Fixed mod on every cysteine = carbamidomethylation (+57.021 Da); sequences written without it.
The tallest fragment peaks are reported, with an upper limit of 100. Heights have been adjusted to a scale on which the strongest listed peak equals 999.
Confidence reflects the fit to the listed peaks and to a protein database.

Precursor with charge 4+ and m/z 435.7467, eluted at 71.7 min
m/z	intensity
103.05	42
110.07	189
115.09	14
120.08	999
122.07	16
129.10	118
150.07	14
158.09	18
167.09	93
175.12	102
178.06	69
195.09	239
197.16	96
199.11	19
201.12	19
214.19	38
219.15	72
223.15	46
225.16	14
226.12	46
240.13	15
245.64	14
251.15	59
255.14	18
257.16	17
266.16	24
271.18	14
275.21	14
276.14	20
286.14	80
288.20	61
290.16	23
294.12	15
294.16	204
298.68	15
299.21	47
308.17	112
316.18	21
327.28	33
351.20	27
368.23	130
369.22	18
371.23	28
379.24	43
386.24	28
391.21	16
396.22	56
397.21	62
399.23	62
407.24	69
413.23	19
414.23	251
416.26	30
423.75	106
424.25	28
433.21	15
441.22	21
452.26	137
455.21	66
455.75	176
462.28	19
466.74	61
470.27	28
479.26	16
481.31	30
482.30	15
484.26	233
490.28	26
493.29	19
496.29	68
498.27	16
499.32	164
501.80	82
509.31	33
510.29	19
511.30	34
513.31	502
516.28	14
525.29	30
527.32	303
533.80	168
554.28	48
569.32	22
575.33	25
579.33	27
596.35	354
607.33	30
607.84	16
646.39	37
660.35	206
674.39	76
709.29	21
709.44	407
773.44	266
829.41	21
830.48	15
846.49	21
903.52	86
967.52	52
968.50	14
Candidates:
1. KIGDLFVGHLM[Oxidation]PQLR - 0.99
Modified residues: oxidation on M11; Elemental formula: C79H130N22O20S; Precursor error: +1.4 ppm; Explained intensity: 78%; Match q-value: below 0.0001; Precursor neutral mass: 1738.958 Da
Interpreted peaks: 175.12 y1 | 288.20 y2 | 416.26 y3 | 513.31 y4 | 257.16 y4(2+) | 660.35 y5 | 773.44 y6 | 455.75 y7(2+) | 967.52 y8 | 533.80 y9(2+) | 607.33 y10(2+) | 299.21 b3 | 414.23 b4 | 527.32 b5 | 674.39 b6 | 830.48 b8 | 158.09 y1-NH3 | 271.18 y2-NH3 | 399.23 y3-NH3 | 496.29 y4-NH3 | 596.35 y5-CH4SO | 709.44 y6-CH4SO | 846.49 y7-CH4SO | 423.75 y7-CH4SO(2+) | 903.52 y8-CH4SO | 501.80 y9-CH4SO(2+) | 525.29 y9-NH3(2+) | 575.33 y10-CH4SO(2+) | 225.16 b2-NH3 | 396.22 b4-H2O | 397.21 b4-NH3 | 199.11 b4-NH3(2+) | 509.31 b5-H2O | 510.29 b5-NH3 | 214.19 a2 | 386.24 a4 | 499.32 a5 | 646.39 a6 | 167.09 internal GH-CO | 195.09 internal GH | 223.15 internal HL-CO | 226.12 internal PQ | 251.15 internal HL | 286.14 internal IGD | 294.16 internal VGH | 308.17 internal GHL | 407.24 internal VGHL | 433.21 internal GDLF | 441.22 internal FVGH | 455.21 internal GHLM[Oxidation] | 110.07 imm(H) | 120.08 imm(F)

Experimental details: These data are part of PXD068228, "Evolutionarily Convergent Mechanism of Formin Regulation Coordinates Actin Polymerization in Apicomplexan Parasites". Sample species: Toxoplasma gondii ME49. Recorded for this sample: strain: ME49; extract: in-gel tryptic digest. The protease here was trypsin. MS used: Orbitrap Eclipse.